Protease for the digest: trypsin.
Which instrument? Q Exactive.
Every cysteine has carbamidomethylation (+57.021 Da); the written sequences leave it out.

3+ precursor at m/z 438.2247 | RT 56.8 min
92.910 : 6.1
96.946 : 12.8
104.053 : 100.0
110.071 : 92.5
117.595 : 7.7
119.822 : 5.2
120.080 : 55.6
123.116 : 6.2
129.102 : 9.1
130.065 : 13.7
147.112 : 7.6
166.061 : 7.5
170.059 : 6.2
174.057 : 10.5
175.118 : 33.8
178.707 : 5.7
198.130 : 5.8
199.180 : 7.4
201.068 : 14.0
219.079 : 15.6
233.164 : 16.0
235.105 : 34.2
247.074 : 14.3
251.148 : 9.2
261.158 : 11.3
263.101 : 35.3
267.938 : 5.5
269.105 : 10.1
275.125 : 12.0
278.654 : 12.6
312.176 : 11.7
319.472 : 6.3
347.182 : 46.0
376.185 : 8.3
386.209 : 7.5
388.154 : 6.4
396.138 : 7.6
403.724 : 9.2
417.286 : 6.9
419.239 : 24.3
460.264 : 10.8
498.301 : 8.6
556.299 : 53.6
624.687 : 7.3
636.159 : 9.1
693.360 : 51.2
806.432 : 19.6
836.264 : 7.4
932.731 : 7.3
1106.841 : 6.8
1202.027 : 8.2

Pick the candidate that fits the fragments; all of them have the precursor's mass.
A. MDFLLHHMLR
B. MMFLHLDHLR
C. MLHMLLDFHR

Result: A, MDFLLHHMLR. Per candidate, the matched b and y ions number 10 for A, 1 for B and 2 for C.

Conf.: almost certain
Fragment ions:
immonium M: 104.05
immonium H: 110.07
immonium F: 120.08
y1: 175.12
a2: 219.08
internal-FL-CO: 233.16
internal-DF-CO: 235.11
b2: 247.07
internal-LH: 251.15
internal-FL: 261.16
internal-DF: 263.10
internal-HM: 269.11
internal-HH: 275.13
y4^2: 278.65
y5^2: 347.18
internal-DFL: 376.19
y6^2: 403.72
y3: 419.24
y7^2: 460.26
y4: 556.30
y5: 693.36
y6: 806.43